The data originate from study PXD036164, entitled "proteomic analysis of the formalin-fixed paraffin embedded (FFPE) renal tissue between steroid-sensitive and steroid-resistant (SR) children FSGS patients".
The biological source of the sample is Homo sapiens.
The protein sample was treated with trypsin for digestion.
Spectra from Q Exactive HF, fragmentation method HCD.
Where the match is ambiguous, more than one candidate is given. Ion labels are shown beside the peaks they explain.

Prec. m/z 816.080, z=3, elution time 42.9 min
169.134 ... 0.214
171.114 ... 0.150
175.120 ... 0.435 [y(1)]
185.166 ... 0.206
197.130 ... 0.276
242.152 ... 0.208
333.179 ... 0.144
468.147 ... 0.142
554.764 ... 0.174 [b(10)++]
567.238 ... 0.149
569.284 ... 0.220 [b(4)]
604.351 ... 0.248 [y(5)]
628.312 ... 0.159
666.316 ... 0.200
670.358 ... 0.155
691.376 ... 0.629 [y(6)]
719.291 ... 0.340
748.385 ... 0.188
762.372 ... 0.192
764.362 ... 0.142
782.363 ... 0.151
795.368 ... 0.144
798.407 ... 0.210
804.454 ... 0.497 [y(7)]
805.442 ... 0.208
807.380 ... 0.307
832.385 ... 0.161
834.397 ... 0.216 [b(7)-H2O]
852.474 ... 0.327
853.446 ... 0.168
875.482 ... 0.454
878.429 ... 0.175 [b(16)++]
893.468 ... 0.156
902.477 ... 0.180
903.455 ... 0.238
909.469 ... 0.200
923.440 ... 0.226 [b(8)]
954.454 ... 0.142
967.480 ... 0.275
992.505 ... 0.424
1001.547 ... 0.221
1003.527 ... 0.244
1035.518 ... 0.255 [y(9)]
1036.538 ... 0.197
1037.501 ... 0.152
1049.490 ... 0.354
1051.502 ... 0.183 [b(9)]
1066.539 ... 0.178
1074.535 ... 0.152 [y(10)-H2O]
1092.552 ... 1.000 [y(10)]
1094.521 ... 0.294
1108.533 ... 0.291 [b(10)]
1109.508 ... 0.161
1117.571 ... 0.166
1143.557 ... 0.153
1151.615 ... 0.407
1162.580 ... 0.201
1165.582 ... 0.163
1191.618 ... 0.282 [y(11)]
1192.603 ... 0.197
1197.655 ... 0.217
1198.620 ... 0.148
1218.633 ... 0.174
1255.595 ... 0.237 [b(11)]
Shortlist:
1) FLH[+57.0215]NPDAAQGFVGC[+57.0215]ALSSTIQR, probability 55%
2) [+57.0215]-FLHNPDAAQGFVGC[+57.0215]ALSSTIQR, probability 10%
Localization is not certain.
Observed mass: 2445.218 Da